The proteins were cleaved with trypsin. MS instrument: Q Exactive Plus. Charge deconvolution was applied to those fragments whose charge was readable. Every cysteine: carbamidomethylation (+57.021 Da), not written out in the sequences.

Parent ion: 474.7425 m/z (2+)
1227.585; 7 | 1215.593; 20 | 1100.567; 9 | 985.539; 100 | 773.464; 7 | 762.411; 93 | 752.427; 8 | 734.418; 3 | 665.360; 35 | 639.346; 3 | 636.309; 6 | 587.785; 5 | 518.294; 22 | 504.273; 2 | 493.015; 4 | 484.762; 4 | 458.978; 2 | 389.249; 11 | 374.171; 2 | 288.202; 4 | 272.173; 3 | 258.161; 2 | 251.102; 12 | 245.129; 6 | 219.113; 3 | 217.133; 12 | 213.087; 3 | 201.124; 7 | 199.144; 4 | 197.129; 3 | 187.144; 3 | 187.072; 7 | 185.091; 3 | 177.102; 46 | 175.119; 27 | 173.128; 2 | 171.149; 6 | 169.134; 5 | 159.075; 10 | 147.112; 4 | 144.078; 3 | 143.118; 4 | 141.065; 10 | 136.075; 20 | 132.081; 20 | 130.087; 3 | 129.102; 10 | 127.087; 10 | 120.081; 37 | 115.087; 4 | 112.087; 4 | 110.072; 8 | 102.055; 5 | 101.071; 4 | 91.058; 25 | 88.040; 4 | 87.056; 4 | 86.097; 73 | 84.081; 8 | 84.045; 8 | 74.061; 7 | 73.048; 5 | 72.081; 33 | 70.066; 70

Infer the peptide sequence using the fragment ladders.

Precursor neutral mass is 947.470 Da (m/z 474.7425, charge state 2+).

y ions read from the C-terminal end; the starting point is water plus a proton (19.018):
y1 175.119: +156.101 = R
y2 288.202: +113.083 = L/I
y3 389.249: +101.047 = T
y4 518.294: +129.045 = E
y5 665.360: +147.066 = F
y6 762.411: +97.051 = P
From the last y ion up to MH+: 186.07 = a gap that could be W, or A + D, or E + G

These singly charged ions give only part of the sequence: <186.07>PFETLR. Read L as L or I.

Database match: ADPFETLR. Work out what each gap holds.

186.07: AD, 186.064 by calculation
Calculated mass 947.471 Da; observed 947.470 Da.

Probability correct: 0.99
Annotation: y6 (762.411), imm(L/I) (86.097), imm(P) (70.066), imm(F) (120.081), y5 (665.360), y1 (175.119), y4 (518.294), int. PF-CO (217.133), y3 (389.249), a2 (159.075), imm(E-H2O) (84.045), imm(T) (74.061), b2 (187.072), int. PF (245.129), imm(E) (102.055), imm(D) (88.040), y2 (288.202), imm(R-NH3) (112.087), int. DP-CO (185.091), int. DP (213.087), int. PFE (374.171)